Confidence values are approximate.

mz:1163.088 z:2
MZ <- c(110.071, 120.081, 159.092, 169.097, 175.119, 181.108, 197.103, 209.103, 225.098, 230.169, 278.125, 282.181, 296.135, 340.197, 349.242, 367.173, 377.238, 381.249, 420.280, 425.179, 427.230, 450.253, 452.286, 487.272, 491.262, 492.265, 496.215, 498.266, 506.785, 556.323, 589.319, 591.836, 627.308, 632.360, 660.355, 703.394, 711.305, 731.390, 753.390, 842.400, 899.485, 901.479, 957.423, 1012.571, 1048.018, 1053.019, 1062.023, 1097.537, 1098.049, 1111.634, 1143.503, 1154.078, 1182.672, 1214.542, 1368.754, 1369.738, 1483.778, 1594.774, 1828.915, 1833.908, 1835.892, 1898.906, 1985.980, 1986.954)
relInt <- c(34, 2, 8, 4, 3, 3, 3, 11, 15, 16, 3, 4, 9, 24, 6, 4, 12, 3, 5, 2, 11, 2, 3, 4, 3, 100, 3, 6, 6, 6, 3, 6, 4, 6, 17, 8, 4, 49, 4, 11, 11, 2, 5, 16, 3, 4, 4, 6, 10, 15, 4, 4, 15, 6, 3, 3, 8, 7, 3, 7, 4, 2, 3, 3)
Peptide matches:
- (+229.16)-FDPAAPALVAWDGSAEASHAL (99%)
Molecular formula: C103[13C]4H158N25[15N]O32
Backbone bonds with an ion: 17 of 20
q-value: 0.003
Protein: Universal stress protein (D0Y83_07775, A0A3T1CHB1)
Species: Qipengyuania flava
Termini: one end was not made by the enzyme
Annotated peaks: b2 = 492.265, b5 = 731.390, imm H = 110.071, y3 = 340.197, b4 = 660.355, cleaved tag = 230.169, b8 = 1012.571, b10 = 1182.672, int(SH) = 225.098, b9 = 1111.634, b1 = 377.238, y9 = 842.400, int(HA) = 209.103, b7 = 899.485, y4 = 427.230, int(ASH) = 296.135, a5 = 703.394, imm W = 159.092, b12 = 1483.778, y19 = 1833.908, y16 = 1594.774, y5 = 498.266, y12 = 1214.542, b20²⁺ = 1097.537, a1 = 349.242, a4 = 632.360, y10 = 957.423, int(PAL) = 282.181, y6 = 627.308, int(ASHA) = 367.173, y11 = 1143.503, b19-H2O²⁺ = 1053.019, prec-H2O²⁺ = 1154.078, b19²⁺ = 1062.023, int(PA) = 169.097, int(PALV) = 381.249, b18 = 1985.980, b3 = 589.319, int(HA-CO) = 181.108, int(PALVA) = 452.286, b11 = 1368.754, int(SH-CO) = 197.103, int(ASH-H2O) = 278.125, int(EASH) = 425.179, imm F = 120.081

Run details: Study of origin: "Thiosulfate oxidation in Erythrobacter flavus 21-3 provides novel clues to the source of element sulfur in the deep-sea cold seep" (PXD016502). Species: Qipengyuania flava. Sample conditions: strain: 21-3; genome: CP032228; material: cells; genotype: wild type; medium: 2216E marine broth in artificial seawater. Protein digestion was performed with trypsin. MS/MS on Q Exactive Plus, fragmentation by HCD.